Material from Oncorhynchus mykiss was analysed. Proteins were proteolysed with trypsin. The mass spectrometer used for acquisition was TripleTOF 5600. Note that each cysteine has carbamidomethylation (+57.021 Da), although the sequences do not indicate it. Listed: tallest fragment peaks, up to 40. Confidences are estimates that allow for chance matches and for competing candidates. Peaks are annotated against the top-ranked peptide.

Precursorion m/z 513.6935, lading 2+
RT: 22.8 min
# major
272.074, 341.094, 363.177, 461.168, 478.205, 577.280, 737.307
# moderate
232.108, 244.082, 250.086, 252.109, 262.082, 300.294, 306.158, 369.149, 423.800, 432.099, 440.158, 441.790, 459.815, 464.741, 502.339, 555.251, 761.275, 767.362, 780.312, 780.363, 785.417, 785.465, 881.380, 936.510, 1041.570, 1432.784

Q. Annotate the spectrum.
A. 306.158 y_2 | 363.177 y_3 | 478.205 y_4 | 577.280 y_5 | 737.307 y_6 | 272.074 b_2-H2O | 432.099 b_3-H2O | 262.082 a_2

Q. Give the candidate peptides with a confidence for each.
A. {"ECCVDGMR": "99%"}

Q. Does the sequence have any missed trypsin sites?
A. Zero missed sites.

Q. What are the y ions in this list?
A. y2, y3, y4, y5 and y6.